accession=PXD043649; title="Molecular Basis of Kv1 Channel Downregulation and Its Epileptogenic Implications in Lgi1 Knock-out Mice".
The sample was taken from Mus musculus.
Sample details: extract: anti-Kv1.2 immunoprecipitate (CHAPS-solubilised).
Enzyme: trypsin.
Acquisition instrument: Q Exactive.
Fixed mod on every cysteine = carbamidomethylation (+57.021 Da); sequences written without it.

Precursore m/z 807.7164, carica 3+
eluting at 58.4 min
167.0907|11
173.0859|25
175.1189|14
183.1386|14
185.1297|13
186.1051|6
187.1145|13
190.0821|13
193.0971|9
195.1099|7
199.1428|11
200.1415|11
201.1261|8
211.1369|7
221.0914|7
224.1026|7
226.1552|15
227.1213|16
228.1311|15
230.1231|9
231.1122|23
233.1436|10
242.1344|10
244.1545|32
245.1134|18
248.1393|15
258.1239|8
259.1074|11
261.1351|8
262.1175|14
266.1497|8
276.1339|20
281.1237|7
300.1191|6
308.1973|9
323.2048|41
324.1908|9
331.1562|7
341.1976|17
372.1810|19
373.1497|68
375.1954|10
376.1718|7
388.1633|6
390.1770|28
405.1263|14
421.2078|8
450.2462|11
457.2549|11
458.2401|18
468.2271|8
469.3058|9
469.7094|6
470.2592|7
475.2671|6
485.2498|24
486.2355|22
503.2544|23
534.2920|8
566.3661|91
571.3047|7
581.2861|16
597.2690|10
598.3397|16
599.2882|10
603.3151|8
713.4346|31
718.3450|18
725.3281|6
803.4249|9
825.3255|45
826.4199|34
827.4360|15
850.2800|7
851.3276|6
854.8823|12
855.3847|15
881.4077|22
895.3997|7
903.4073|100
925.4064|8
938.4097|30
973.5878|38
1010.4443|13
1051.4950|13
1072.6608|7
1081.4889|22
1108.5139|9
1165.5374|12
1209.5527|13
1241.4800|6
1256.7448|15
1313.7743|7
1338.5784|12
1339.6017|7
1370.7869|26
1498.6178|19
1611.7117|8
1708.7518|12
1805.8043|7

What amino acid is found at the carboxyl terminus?
That is arginine (R).

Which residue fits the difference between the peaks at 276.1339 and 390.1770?
Here the gap is 114.0431, a match for asparagine (N) with its residue mass of 114.0429.

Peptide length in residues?
The peptide is 19 residues long.

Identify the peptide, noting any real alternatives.
QFNLIPPICEQAEYHMFQR
Match confidence: 99%
Competing matches: none

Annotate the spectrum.
- y(14)^2+, 903.4073
- b(3)-NH3, 373.1497
- b(3), 390.1770
- b(4)-H2O, 485.2498
- y(6), 881.4077
- b(4)-NH3, 486.2355
- y(8), 1081.4889
- b(2), 276.1339
- y(11), 1498.6178
- y(5), 718.3450
- y(4), 581.2861
- b(5)-H2O, 598.3397
- a(2), 248.1393
- y(13)^2+ isotope, 855.3847
- y(1), 175.1189
- y(9), 1209.5527
- y(7), 1010.4443
- y(13), 1708.7518
- y(13)^2+, 854.8823
- y(10), 1338.5784
- y(3), 450.2462
- b(2)-NH3, 259.1074
- internal-PPICE, 597.2690
- internal-IPP, 308.1973
- internal-PPIC, 468.2271
- b(2)-H2O, 258.1239
- y(12), 1611.7117
- y(14), 1805.8043
- internal-PPICEQ, 725.3281

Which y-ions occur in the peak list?
y1, y3, y4, y5, y6, y7, y8, y9, y10, y11, y12, y13 and y14.

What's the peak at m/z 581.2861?
Identity of m/z 581.2861: y(4) - the last 4 residues (MFQR), charge 1+.